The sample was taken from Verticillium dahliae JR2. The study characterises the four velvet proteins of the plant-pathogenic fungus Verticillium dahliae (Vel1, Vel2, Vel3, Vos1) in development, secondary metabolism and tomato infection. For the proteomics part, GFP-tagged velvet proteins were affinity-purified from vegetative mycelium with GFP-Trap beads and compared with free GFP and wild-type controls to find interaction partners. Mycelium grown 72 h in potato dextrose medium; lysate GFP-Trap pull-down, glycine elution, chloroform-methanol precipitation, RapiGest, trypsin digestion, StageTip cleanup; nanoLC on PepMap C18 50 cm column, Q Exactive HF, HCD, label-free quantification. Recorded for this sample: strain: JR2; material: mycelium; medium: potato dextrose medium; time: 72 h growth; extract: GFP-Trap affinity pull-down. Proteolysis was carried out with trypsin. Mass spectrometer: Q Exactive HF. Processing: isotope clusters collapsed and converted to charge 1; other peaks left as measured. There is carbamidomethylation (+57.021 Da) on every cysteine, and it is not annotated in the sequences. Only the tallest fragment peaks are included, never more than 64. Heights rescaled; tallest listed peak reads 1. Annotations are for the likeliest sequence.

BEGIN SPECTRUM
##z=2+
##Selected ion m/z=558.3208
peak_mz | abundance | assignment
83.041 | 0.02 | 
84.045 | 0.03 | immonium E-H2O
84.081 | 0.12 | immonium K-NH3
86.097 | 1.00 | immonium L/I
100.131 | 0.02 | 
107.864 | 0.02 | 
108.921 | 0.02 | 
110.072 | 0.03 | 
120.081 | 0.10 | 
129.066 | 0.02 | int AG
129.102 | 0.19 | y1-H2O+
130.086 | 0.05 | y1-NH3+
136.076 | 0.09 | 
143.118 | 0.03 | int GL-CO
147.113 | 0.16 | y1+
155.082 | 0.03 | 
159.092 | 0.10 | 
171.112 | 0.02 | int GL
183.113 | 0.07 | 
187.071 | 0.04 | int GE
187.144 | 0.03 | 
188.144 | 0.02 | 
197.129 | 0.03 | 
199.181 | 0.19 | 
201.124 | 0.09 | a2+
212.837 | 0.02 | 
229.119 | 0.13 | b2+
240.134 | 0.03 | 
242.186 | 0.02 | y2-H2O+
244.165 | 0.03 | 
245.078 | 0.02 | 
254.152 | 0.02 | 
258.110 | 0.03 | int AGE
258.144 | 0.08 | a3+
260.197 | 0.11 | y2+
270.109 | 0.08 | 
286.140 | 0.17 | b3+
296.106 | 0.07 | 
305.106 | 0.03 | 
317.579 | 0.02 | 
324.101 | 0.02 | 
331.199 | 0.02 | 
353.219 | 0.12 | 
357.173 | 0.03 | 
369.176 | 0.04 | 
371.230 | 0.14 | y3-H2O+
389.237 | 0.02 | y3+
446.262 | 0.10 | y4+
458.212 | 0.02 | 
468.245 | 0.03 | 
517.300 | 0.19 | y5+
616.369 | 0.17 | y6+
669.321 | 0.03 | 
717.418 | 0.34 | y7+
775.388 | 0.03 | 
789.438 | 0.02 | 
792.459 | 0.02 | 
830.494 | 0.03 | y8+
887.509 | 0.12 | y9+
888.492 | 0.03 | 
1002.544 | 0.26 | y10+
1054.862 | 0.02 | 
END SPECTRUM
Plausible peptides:
1) LN[Deamidated]GLTVAGEIK (confidence 99%)
Modifications: deamidation on N2 | Elemental formula: C49H86N12O17 | Intensity explained: 71% | Bond coverage: 10 of 10 | Taxon: Verticillium dahliae